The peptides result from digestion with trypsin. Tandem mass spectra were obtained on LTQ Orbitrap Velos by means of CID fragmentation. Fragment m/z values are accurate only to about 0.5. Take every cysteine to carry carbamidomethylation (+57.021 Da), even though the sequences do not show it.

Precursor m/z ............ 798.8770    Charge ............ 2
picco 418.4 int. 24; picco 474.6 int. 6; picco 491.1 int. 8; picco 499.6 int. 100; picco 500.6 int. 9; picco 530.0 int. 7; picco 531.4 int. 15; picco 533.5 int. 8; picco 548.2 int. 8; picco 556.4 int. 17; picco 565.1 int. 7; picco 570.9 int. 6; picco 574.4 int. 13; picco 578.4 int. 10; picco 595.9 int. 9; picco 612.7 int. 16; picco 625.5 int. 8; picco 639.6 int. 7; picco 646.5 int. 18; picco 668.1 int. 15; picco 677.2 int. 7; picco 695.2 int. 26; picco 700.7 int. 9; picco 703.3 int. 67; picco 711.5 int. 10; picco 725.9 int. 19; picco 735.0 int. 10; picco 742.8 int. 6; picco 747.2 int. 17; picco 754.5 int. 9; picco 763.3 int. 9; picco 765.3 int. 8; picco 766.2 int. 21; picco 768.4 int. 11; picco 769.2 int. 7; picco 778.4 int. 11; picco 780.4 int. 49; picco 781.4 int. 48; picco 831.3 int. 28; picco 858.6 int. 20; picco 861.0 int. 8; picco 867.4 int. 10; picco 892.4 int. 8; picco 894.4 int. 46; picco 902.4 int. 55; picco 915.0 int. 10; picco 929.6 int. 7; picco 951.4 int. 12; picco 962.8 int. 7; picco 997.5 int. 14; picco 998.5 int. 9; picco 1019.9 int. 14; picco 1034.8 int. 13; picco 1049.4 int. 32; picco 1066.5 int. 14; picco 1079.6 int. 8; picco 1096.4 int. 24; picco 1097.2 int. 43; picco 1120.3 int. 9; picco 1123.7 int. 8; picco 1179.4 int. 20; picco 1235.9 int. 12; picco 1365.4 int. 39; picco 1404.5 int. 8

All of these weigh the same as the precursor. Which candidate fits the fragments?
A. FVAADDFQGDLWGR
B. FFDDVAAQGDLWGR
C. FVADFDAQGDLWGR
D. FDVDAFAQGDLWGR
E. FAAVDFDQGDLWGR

Select D (FDVDAFAQGDLWGR). b and y ions matched in the spectrum: 11 for A, 13 for B, 13 for C, 18 for D and 11 for E.

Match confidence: 99%
Peak assignments:
y3 418.4
y4 531.4
y5 646.5
y6 703.3
y7 831.3
y8 902.4
y9 1049.4
y10 1120.3
y12^2+ 668.1
b5 548.2
b6 695.2
b7 766.2
b8 894.4
b9 951.4
b10 1066.5
b11 1179.4
b12 1365.4
b5-H2O 530.0
b6-H2O 677.2
b13-H2O 1404.5